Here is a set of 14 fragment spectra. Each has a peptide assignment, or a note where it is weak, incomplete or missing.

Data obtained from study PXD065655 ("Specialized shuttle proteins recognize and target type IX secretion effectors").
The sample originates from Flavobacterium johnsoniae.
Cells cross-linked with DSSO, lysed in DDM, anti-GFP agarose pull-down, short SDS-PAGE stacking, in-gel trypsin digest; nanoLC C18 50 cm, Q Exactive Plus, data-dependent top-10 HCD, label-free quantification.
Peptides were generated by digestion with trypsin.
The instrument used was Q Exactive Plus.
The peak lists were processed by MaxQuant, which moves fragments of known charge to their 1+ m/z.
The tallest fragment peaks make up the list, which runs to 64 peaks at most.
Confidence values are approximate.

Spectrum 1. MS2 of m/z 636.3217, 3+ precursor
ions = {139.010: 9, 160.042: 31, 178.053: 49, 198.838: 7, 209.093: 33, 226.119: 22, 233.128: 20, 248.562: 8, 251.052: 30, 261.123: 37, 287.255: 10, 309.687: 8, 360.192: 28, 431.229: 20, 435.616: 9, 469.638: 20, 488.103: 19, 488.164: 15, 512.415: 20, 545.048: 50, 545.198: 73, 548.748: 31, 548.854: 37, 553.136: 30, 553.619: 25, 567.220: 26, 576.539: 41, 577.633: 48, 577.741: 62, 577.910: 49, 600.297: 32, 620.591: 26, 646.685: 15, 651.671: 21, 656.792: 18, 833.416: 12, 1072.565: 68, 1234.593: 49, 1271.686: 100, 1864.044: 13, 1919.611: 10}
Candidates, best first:
  MAKSSLTDLMLYYNQK as its M+1 isotope - very low
Marked peaks: b_7 2+ = 360.192 | y_8 = 1072.565

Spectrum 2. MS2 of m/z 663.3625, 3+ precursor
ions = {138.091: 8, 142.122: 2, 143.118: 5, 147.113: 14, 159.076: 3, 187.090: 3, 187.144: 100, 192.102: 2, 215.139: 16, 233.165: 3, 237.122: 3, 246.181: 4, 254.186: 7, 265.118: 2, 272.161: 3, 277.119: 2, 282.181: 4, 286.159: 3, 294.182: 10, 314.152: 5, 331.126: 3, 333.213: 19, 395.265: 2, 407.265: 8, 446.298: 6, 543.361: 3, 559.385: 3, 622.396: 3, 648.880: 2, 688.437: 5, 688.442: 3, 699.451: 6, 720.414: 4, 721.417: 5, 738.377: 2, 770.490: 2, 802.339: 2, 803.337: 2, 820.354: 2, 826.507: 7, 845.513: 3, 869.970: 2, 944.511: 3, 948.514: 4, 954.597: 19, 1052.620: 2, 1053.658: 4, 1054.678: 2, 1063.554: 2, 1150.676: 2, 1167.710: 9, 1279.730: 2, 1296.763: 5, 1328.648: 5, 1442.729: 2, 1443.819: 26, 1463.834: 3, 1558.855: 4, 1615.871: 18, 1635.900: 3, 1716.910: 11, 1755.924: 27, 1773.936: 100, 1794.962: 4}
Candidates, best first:
  TLGTGDFENVKD(-18.01)GLLISVK - high
Marked peaks: y_1 = 147.113 | GT internal = 159.076 | a_2 = 187.144 | b_2 = 215.139 | y_2 = 246.181 | b_3 = 272.161 | FE internal = 277.119 | GTGD internal = 331.126 | y_3 = 333.213 | y_4 = 446.298 | y_5 = 559.385 | y_12 2+ = 648.880 | y_8 = 826.507 | y_9 = 954.597 | y_10 = 1053.658 | y_11-NH3 = 1150.676 | y_11 = 1167.710 | y_12-NH3 = 1279.730 | y_12 = 1296.763 | y_13 = 1443.819 | y_14 = 1558.855 | y_15 = 1615.871 | y_16 = 1716.910 | y_17-H2O = 1755.924 | y_17 = 1773.936

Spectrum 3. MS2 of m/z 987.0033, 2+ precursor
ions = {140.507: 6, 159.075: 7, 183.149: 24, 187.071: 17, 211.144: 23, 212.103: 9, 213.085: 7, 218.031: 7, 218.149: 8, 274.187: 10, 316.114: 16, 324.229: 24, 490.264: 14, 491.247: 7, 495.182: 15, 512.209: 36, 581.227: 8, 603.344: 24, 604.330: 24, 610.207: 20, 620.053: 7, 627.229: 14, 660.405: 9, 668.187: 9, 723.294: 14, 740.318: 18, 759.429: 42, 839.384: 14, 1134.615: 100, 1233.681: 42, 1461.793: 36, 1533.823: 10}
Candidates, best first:
  DPNNADLVFN(+0.98)LGVLSANAK - high
Marked peaks: SA internal = 159.075 | AD internal = 187.071 | PN internal = 212.103 | b_2 = 213.085 | y_2 = 218.149 | y_5 = 490.264 | b_5-NH3 = 495.182 | b_5 = 512.209 | y_6 = 603.344 | b_6-NH3 = 610.207 | b_6 = 627.229 | b_7-NH3 = 723.294 | b_7 = 740.318 | y_8 = 759.429 | b_8 = 839.384 | y_11 = 1134.615 | y_12 = 1233.681 | y_14 = 1461.793

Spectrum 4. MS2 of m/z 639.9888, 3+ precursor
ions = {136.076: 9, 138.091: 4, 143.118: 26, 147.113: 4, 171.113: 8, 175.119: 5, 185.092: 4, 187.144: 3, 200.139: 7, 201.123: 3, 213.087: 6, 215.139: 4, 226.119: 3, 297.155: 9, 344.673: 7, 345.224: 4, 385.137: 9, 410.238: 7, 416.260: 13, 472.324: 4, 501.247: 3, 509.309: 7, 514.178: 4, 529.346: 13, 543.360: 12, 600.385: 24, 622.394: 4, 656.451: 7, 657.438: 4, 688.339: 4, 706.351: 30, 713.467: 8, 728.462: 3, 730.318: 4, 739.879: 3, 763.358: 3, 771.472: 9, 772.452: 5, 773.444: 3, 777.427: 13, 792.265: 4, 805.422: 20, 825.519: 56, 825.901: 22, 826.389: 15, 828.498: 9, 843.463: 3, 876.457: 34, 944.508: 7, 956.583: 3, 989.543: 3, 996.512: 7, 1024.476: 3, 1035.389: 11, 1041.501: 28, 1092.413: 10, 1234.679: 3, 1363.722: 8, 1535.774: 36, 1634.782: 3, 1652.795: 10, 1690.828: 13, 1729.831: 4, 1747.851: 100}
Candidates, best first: unidentified

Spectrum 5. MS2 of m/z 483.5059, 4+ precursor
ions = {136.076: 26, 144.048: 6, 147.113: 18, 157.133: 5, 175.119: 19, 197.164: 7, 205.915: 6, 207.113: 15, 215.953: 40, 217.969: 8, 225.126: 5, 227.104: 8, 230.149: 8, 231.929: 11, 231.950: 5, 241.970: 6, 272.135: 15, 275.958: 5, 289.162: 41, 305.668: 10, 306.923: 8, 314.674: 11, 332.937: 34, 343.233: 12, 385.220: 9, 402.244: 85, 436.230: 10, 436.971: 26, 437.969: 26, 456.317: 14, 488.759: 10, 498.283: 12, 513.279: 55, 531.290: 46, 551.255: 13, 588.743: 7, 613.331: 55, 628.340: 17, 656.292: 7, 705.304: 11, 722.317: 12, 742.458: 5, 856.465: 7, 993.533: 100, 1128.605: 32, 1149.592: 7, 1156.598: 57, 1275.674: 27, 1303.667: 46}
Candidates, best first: unidentified

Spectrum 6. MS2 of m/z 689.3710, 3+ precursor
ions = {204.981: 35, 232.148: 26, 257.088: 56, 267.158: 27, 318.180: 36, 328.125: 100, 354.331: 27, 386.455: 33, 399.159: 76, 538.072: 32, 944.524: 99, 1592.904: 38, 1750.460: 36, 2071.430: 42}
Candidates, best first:
  (+27.99)-GGNAALGAAIGAAVGGGTGALIGNK - low
Marked peaks: b_3 = 257.088 | y_3 = 318.180 | b_4 = 328.125 | b_5 = 399.159 | y_11 = 944.524

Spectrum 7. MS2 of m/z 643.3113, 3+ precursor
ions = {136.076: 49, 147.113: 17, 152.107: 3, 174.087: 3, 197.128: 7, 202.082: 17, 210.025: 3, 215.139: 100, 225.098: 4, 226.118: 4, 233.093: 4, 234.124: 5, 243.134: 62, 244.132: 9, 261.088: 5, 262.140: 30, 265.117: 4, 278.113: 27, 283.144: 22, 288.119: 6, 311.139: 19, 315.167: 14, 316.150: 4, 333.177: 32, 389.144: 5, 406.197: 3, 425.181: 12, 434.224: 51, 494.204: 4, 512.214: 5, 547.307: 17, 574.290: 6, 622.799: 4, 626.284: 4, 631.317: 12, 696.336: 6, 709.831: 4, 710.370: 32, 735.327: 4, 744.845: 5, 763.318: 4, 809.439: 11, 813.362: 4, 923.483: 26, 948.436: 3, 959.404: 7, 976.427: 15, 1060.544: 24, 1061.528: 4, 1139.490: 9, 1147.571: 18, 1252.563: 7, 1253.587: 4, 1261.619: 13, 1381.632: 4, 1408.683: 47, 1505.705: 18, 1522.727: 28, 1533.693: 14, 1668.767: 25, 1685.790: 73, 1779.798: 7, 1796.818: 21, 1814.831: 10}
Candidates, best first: not identified

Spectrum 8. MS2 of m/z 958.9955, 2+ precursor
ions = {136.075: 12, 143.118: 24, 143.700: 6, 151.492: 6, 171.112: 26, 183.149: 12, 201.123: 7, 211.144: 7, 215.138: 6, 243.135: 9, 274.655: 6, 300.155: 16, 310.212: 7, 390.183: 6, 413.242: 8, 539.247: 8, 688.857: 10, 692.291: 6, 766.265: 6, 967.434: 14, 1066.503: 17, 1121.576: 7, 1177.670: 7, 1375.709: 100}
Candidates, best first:
  AVELEPLVVE(+57.02)ELGDYGK - very low
  AVELEPLVVEE(+57.02)LGDYGK - very low
  AVELEPLVVEELGD(+57.02)YGK - very low
Localization is not certain.
Marked peaks for the leading candidate: Y immonium = 136.075 | a_2 = 143.118 | b_2 = 171.112 | PL-CO internal = 183.149 | PL internal = 211.144 | EL-CO internal = 215.138 | EL internal = 243.135 | b_3 = 300.155 | PLV internal = 310.212 | b_4 = 413.242 | y_5 = 539.247 | y_8 = 967.434 | y_9 = 1066.503 | y_12 = 1375.709

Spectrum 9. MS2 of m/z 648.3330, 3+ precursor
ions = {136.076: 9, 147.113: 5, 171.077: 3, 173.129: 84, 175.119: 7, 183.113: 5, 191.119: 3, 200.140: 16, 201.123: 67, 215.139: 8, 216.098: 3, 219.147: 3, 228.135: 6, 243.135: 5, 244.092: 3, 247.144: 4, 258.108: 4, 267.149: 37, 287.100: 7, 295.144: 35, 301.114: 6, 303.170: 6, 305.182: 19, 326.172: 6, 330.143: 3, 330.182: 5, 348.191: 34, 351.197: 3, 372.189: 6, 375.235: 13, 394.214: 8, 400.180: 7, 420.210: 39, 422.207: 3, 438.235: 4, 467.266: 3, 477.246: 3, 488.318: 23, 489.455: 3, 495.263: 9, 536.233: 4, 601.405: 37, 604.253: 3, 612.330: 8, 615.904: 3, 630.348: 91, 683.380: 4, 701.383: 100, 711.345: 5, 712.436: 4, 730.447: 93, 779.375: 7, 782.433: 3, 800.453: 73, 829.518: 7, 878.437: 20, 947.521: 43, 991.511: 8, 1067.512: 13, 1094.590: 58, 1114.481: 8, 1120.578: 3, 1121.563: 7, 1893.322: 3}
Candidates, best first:
  GN(+0.98)NLGGDGVTNNVEILTVR - low
  GNN(+0.98)LGGDGVTNNVEILTVR - very low
Localization is not certain.
Marked peaks for the leading candidate: y_1 = 175.119 | b_3 = 287.100 | a_4 = 372.189 | y_3 = 375.235 | b_4 = 400.180 | y_4 = 488.318 | y_5 = 601.405 | y_6-H2O = 712.436 | y_6 = 730.447 | y_7 = 829.518 | b_12 = 1114.481

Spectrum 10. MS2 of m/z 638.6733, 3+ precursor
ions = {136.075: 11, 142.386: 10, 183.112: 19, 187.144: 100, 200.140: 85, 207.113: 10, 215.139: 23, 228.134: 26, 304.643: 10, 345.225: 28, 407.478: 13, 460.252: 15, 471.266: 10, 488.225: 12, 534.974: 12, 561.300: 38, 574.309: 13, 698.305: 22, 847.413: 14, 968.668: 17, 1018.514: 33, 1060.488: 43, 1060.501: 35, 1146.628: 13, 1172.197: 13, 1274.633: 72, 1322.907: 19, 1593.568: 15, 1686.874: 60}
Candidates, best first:
  NINAQNLKGESALTN(+0.98)AVR - high
Marked peaks: a_2 = 200.140 | b_2 = 228.134 | y_3 = 345.225 | y_4 = 460.252 | y_5 = 561.300 | y_10 = 1018.514 | y_16 = 1686.874

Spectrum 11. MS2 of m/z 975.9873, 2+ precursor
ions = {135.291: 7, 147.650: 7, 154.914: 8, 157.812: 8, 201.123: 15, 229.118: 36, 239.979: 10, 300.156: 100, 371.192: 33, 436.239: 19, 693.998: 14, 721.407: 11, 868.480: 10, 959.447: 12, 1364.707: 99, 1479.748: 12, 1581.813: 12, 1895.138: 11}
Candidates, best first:
  (+27.99)-TVAATDPNDGIFATISTTK - very low
Marked peaks: a_2 = 201.123 | b_2 = 229.118 | b_3 = 300.156 | b_4 = 371.192 | y_4 = 436.239 | y_7 = 721.407 | y_8 = 868.480 | y_13 = 1364.707 | y_14 = 1479.748

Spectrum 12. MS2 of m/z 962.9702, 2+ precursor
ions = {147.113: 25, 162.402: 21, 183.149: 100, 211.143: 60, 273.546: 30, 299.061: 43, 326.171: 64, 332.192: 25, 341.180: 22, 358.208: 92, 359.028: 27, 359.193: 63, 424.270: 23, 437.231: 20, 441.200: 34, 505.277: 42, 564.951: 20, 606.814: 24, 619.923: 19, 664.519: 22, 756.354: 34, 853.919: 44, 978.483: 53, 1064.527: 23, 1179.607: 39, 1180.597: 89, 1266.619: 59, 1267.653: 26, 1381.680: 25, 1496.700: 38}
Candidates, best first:
  FAPLDN(+0.98)SPVDISYFPNK - high
Marked peaks: y_1 = 147.113 | PLD internal = 326.171 | y_3-NH3 = 341.180 | y_3 = 358.208 | PLDN(+0.98) internal = 441.200 | y_4 = 505.277 | y_15 2+ = 853.919 | y_9-H2O = 1064.527 | y_10 = 1179.607 | y_11 = 1266.619 | y_12 = 1381.680 | y_13 = 1496.700

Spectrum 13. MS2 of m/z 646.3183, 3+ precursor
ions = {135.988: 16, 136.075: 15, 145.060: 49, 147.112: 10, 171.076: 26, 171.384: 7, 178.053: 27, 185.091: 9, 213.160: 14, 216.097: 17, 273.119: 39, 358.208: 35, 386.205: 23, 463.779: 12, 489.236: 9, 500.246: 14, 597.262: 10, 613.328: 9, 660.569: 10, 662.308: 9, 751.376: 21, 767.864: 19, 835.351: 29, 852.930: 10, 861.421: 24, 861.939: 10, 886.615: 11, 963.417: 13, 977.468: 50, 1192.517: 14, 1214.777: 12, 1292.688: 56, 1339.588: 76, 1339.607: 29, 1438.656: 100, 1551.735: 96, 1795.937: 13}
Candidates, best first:
  SGAGIIVFNDKN(+0.98)GYHSEK - high
Marked peaks: Y immonium = 136.075 | b_2 = 145.060 | y_1 = 147.112 | IV internal = 213.160 | b_3 = 216.097 | b_4 = 273.119 | a_5 = 358.208 | b_5 = 386.205 | y_4 = 500.246 | y_13-NH3 2+ = 767.864 | y_7 = 835.351 | y_15 2+ = 861.421 | y_10 = 1192.517 | y_11 = 1339.588 | y_12 = 1438.656 | y_13 = 1551.735

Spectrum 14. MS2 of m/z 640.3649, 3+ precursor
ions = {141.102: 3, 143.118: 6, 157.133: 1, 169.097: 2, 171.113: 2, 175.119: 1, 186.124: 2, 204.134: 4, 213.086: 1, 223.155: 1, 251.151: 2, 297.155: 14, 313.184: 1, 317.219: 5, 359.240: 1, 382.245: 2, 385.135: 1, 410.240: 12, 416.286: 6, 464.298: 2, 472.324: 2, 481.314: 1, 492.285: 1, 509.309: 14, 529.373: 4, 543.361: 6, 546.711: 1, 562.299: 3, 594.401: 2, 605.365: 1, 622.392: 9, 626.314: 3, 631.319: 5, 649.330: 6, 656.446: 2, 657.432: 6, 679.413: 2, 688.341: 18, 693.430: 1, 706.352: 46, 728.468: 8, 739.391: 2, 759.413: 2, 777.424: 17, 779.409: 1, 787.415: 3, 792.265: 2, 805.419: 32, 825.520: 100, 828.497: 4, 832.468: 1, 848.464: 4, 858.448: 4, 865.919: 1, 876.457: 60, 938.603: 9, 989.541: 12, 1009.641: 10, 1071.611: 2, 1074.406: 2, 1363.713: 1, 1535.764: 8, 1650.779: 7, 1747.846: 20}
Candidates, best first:
  HILM(+57.02)DSGVALPAQIVLGK - low
  HILMD(+57.02)SGVALPAQIVLGK - very low
  (+57.02)-HILMDSGVALPAQIVLGK - very low
Localization is not certain.
Marked peaks for the leading candidate: y_2-H2O = 186.124 | y_2 = 204.134 | a_2 = 223.155 | b_2 = 251.151 | PAQ internal = 297.155 | y_3 = 317.219 | LPAQ internal = 410.240 | y_4 = 416.286 | PAQIV internal = 509.309 | y_5 = 529.373 | PAQIVL internal = 622.392 | y_6 = 657.432 | y_7 = 728.468 | y_8 = 825.520 | y_9 = 938.603 | y_10 = 1009.641